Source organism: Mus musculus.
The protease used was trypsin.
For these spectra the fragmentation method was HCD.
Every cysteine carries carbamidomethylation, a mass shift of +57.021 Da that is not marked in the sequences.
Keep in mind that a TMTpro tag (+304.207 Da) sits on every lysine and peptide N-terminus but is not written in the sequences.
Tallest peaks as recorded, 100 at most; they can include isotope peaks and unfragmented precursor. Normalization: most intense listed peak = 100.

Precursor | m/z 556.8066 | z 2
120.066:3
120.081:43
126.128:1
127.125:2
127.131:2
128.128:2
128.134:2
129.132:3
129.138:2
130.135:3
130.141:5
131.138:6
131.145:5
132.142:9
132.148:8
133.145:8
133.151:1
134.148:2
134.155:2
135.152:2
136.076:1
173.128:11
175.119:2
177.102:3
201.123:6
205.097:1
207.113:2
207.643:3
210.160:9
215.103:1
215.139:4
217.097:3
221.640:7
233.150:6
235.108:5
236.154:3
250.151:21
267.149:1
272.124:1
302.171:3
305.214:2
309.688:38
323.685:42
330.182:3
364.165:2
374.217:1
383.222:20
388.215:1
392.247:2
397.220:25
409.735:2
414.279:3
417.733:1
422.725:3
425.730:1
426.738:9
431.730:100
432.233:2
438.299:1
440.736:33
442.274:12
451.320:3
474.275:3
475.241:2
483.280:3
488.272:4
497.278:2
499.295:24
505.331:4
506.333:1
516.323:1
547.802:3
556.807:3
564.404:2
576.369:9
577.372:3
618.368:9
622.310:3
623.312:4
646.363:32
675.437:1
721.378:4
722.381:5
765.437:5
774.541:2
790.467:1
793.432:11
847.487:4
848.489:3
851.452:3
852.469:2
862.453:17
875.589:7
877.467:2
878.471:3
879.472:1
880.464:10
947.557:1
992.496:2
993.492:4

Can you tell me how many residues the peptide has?
7 residues.

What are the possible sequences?
HGFFSLT
ID confidence: 98%
Runners-up: n/a

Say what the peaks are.
y1 = 120.066; y2 = 233.150; b1 = 442.274; b2 = 499.295; b3 = 646.363; b4 = 793.432; b4(2+) = 397.220; b5 = 880.464; b5(2+) = 440.736; b6(2+) = 497.278; y2-H2O = 215.139; y3-H2O = 302.171; b4-H2O(2+) = 388.215; b5-H2O = 862.453; b5-H2O(2+) = 431.730; b6-H2O(2+) = 488.272; a1 = 414.279; a3 = 618.368; a4 = 765.437; a5 = 852.469; prec-H2O(2+) = 547.802; prec(2+) = 556.807; SL-CO internal = 173.128; GF-CO internal = 177.102; SL internal = 201.123; GF internal = 205.097; FS-CO internal = 207.113; FS-H2O internal = 217.097; FS internal = 235.108; immonium F = 120.081; whole tag = 305.214; reporter = 126.128; reporter = 127.125; reporter = 127.131; reporter = 128.128; reporter = 128.134; reporter = 129.132; reporter = 129.138; reporter = 130.135; reporter = 130.141; reporter = 131.138; reporter = 131.145; reporter = 132.142; reporter = 132.148; reporter = 133.145; reporter = 133.151; reporter = 134.148; reporter = 134.155; reporter = 135.152; b5-H2O(2+) 13C = 432.233

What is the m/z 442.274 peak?
Identity of m/z 442.274: b1 - the first residue (H), charge 1+.

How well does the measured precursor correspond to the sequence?
Using the theoretical m/z of 556.8066, one obtains an error of 0.0 ppm.